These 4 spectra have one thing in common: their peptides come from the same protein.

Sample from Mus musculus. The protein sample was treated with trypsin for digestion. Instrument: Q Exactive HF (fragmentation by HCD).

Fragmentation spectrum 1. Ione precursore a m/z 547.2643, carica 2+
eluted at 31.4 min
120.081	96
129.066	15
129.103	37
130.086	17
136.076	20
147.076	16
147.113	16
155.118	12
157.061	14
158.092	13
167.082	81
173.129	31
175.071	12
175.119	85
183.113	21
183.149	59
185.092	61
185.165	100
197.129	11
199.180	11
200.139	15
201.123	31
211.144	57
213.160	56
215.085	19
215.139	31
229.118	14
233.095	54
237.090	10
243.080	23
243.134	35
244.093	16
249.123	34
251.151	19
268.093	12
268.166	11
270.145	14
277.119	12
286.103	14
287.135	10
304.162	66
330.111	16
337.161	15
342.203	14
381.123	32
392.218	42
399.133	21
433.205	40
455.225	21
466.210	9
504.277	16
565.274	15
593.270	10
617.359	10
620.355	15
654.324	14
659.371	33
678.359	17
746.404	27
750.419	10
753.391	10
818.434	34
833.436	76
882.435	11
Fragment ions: 175.119: y1 +R, 304.162: y2 +E, 433.205: y3 +E, 659.371: y5 +IL, 746.404: y6 +S, 833.436: y7 +S, 158.092: y1-NH3, 287.135: y2-NH3, 243.080: b2-H2O, 330.111: b3-H2O, 233.095: a2
ID: EMSSILEER (confidence 0.99)

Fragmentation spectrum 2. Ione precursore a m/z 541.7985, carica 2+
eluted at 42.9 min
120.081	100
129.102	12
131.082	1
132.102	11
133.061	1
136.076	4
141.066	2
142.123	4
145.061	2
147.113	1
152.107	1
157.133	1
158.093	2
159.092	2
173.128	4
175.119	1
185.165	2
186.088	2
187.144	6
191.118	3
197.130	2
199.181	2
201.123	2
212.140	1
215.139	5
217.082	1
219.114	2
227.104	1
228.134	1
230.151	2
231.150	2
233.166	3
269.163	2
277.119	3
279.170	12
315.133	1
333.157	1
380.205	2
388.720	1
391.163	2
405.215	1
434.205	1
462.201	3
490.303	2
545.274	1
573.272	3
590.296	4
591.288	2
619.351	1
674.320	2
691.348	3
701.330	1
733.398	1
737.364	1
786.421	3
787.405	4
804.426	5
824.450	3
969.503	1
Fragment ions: 132.102: y1 +L, 279.170: y2 +F, 969.503: y8, 215.139: b2 +IT, 490.303: b4 +KF, 619.351: b5 +E, 804.426: b7 +NA, 197.130: b2-H2O, 786.421: b7-H2O, 787.405: b7-NH3, 187.144: a2, 158.093: internal NA-CO, 186.088: internal NA, 191.118: internal AF-CO, 212.140: internal TK-H2O, 219.114: internal AF, 230.151: internal TK, 277.119: internal FE, 315.133: internal ENA, 333.157: internal NAF, 391.163: internal FEN, 405.215: internal KFE, 462.201: internal FENA, 120.081: imm. F
ID: ITKFENAFL (confidence 0.99)

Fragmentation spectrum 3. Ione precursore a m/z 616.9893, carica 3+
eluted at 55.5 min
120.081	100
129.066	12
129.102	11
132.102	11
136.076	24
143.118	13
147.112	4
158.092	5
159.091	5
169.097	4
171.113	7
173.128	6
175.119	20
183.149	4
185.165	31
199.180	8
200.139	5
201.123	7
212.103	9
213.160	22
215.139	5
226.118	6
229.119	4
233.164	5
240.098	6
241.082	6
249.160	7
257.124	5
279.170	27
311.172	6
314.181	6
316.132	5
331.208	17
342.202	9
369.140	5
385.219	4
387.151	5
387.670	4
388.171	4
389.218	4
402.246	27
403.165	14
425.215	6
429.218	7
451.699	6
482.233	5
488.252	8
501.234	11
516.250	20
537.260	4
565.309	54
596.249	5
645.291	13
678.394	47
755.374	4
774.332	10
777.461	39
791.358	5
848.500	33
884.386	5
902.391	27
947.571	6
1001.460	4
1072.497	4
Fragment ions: 175.119: y1 +R, 331.208: y3 +GV, 402.246: y4 +A, 565.309: y5 +Y, 678.394: y6 +I, 777.461: y7 +V, 848.500: y8 +A, 947.571: y9 +V, 403.165: b4, 516.250: b5 +I, 645.291: b6 +E, 774.332: b7 +E, 902.391: b8 +Q, 1001.460: b9 +V, 1072.497: b10 +A, 158.092: y1-NH3, 314.181: y3-NH3, 385.219: y4-NH3, 884.386: b8-H2O, 488.252: a5, 129.066: internal AG, 143.118: internal VA-CO, 171.113: internal VA, 185.165: internal VI-CO, 213.160: internal VI, 316.132: internal PM[Oxidation]A, 369.140: internal EEQ-H2O, 387.151: internal EEQ, 429.218: internal PM[Oxidation]AI, 136.076: imm. Y
ID: SPM[Oxidation]AIEEQVAVIYAGVR (confidence 0.98)

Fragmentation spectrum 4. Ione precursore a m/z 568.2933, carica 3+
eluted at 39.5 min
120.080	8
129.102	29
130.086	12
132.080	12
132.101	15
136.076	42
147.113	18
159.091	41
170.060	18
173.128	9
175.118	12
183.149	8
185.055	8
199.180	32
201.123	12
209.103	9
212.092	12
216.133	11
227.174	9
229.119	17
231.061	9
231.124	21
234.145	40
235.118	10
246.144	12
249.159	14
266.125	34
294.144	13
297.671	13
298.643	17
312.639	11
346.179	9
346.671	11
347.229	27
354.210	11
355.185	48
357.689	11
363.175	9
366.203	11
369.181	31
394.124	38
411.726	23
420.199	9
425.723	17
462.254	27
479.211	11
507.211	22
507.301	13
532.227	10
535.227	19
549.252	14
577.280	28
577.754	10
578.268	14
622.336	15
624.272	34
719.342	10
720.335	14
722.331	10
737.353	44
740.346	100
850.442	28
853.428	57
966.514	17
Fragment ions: 147.113: y1 +K, 234.145: y2 +S, 347.229: y3 +L, 462.254: y4 +D, 577.280: y5 +D, 740.346: y6 +Y, 853.428: y7 +I, 966.514: y8 +I, 231.061: b2 +DN[Deamidated], 624.272: b6, 312.639: b6++, 737.353: b7 +L, 369.181: b7++, 850.442: b8 +I, 425.723: b8++, 129.102: y1-H2O, 130.086: y1-NH3, 216.133: y2-H2O, 722.331: y6-H2O, 535.227: b5-H2O, 719.342: b7-H2O, 720.335: b7-NH3, 173.128: internal LS-CO, 199.180: internal LI-CO, 201.123: internal LS, 209.103: internal HA, 227.174: internal LI, 229.119: internal DL, 394.124: internal YDD, 507.211: internal IYDD, 136.076: imm. Y
ID: DN[Deamidated]GKHALIIYDDLSK (confidence 0.98)

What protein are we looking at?
ATP synthase F(1) complex subunit alpha, mitochondrial (Atp5f1a, Q03265).

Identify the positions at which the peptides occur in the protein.
EMSSILEER (50-58), DNGKHALIIYDDLSK (302-316), SPMAIEEQVAVIYAGVR (477-493), ITKFENAFL (504-512).

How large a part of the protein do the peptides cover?
The peptides include 50 of the 553 residues of the protein (9%).